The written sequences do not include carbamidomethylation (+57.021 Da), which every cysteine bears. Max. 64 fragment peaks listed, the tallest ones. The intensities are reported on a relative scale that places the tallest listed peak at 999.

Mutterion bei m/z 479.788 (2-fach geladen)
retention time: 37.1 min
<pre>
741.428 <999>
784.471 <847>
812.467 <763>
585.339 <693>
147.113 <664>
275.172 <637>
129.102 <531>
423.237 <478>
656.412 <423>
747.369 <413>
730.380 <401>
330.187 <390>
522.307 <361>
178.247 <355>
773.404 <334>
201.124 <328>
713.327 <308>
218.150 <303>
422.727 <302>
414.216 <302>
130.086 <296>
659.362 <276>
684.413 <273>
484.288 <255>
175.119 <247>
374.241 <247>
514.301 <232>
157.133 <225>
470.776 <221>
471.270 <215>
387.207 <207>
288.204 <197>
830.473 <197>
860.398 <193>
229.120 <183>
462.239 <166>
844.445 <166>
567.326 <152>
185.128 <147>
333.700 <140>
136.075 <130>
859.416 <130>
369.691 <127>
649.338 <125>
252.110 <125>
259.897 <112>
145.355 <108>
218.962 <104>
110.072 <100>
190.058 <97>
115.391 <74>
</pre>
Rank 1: RDVLTVGAK (prob. 99%)
Monoisotopic mass: 957.5607 Da; Intensity explained: 52%; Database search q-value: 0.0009; Protein match: Protein YIPF (CELE_W02D9.2, C6KRN3); Location: 76-84; Protein's organism: Caenorhabditis elegans; Residues the ladder does not order: R1-L4
Interpreted peaks:
b7	741.428
a8	784.471
b8	812.467
b5	585.339
y1	147.113
y3	275.172
y1-18	129.102
a6	656.412
y2-17	201.124
y2	218.150
y1-17	130.086
b6	684.413
b4	484.288
y4	374.241
precursor-18^2	470.776
precursor-17^2	471.270
b5-18	567.326
b6-18^2	333.700

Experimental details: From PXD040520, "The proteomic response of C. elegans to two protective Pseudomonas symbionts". Source organism: Caenorhabditis elegans. The sample: material: whole body; genotype: wild type; treatment: Escherichia coli OP50 (control); time: 12 h post L4 (young adult); medium: peptone-free medium plates. Protease: trypsin. Mass spectrometer Orbitrap Fusion Lumos, fragmentation HCD.